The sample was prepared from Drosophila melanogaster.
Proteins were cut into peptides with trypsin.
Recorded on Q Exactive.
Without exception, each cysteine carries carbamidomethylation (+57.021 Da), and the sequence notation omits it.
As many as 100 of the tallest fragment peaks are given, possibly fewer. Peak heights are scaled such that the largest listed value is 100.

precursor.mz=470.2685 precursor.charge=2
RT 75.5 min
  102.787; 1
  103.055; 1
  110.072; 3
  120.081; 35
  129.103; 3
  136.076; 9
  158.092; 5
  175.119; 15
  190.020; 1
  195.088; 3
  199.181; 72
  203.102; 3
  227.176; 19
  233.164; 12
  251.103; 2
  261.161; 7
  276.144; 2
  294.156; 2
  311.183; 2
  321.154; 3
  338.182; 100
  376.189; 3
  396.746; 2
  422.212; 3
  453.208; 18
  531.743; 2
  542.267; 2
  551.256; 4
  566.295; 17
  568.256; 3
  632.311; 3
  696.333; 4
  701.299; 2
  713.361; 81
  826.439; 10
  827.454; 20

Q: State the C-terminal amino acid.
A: Arginine (R)

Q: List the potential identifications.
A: LLFLDYR
Conf.: 99%
Runners-up: none in contention

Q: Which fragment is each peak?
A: 175.119 -> y1, 338.182 -> y2, 453.208 -> y3, 566.295 -> y4, 713.361 -> y5, 826.439 -> y6, 227.176 -> b2, 158.092 -> y1-17, 321.154 -> y2-17, 696.333 -> y5-17, 199.181 -> a2, 233.164 -> int LF-28, 261.161 -> int LF, 376.189 -> int FLD, 120.081 -> immonium F, 136.076 -> immonium Y

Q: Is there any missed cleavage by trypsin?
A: No.

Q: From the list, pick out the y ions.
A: y1, y2, y3, y4, y5 and y6.

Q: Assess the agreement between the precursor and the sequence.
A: The error is -0.1 ppm, given a calculated m/z of 470.2686.

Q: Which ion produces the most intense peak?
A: The signal at m/z 338.182 is annotated y2: the last 2 residues (YR), charge 1+.